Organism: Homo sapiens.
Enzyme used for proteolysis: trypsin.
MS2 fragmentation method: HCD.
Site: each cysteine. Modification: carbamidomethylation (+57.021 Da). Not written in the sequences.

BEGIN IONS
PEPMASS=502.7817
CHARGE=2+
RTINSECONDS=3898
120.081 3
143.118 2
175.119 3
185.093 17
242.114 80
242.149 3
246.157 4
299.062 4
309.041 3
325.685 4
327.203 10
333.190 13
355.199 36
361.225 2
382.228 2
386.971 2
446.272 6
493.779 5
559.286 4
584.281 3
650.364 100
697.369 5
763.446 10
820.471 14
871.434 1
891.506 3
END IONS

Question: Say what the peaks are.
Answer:
* 175.119 = y1 +R
* 246.157 = y2 +A
* 333.190 = y3 +S
* 446.272 = y4 +L
* 650.364 = y6 +FG
* 325.685 = y6^2
* 763.446 = y7 +L
* 382.228 = y7^2
* 820.471 = y8 +G
* 891.506 = y9 +A
* 185.093 = b2 +[+42.0106]-AA
* 242.114 = b3 +G
* 355.199 = b4 +L
* 559.286 = b6 +FG
* 327.203 = a4
* 493.779 = precursor-18^2
* 242.149 = int AGL
* 120.081 = imm. F

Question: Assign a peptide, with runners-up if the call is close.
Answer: [+42.0106]-AAGLFGLSAR (confidence 99%)

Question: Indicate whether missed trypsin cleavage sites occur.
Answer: It has none.